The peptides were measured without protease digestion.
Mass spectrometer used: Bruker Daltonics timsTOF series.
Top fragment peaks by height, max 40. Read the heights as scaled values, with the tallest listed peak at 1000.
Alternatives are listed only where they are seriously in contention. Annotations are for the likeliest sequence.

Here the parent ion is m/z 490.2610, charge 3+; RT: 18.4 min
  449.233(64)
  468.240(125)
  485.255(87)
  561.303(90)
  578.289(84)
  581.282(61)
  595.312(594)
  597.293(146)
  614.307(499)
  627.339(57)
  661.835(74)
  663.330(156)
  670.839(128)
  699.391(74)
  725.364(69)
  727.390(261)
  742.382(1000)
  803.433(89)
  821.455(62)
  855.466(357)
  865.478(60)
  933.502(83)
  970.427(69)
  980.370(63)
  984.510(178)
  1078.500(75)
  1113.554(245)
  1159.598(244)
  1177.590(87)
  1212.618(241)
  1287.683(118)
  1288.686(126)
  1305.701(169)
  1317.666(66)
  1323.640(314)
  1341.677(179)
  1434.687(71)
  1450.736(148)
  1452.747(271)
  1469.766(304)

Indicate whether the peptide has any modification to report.
Nope.

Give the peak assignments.
y4 (595.312) | y5 (742.382) | y6 (855.466) | y7 (984.510) | y8 (1113.554) | y9 (1212.618) | y10²⁺ (670.839) | b5 (614.307) | b6 (727.390) | b9 (1159.598) | b10 (1287.683) | y4-NH3 (578.289) | y5-NH3 (725.364) | y10-NH3 (1323.640) | y10-H2O²⁺ (661.835) | b4-NH3 (468.240) | b5-NH3 (597.293) | a6 (699.391) | internal FERK (561.303) | b10 13C (1288.686)

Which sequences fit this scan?
KQVEELFERKY, probability 99%